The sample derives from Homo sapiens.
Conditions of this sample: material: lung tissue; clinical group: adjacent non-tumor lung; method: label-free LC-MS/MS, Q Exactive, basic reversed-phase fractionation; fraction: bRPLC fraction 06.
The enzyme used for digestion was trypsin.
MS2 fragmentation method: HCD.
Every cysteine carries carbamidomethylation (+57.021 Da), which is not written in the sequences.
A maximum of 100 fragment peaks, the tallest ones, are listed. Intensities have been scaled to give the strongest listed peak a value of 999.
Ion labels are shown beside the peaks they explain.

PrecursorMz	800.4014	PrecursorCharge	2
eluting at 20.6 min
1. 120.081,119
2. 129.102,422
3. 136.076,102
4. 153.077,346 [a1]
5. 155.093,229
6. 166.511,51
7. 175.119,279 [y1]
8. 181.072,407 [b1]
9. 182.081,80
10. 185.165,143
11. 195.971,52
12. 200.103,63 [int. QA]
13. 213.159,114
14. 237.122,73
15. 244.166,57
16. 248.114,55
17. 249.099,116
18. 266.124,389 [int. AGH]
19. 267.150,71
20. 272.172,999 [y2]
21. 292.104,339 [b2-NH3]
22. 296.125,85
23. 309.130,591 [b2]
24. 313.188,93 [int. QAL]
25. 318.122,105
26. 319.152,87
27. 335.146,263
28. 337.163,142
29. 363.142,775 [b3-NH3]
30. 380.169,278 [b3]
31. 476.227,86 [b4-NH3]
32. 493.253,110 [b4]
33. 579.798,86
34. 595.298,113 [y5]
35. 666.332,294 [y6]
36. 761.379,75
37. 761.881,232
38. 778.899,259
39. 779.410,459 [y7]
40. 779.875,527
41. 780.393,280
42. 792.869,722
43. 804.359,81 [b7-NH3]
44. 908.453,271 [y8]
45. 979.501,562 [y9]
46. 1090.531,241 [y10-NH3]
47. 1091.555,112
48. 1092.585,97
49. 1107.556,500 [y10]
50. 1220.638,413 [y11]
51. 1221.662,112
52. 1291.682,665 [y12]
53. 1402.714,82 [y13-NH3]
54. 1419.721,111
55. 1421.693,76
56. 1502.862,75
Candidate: [Carbamyl]-HQALQAEIAGHEPR
Probability: 0.99
Modified residues: carbamylation on the N-terminus; Error: -1.9 ppm; Intensity explained: 62%; Backbone bonds with an ion: 11 of 13; Protein: Spectrin alpha chain, non-erythrocytic 1 (SPTAN1, Q13813); Position in protein: 826-839; Organism: Homo sapiens; Neutral mass: 1598.788 Da; Order taken from the database: G10-E12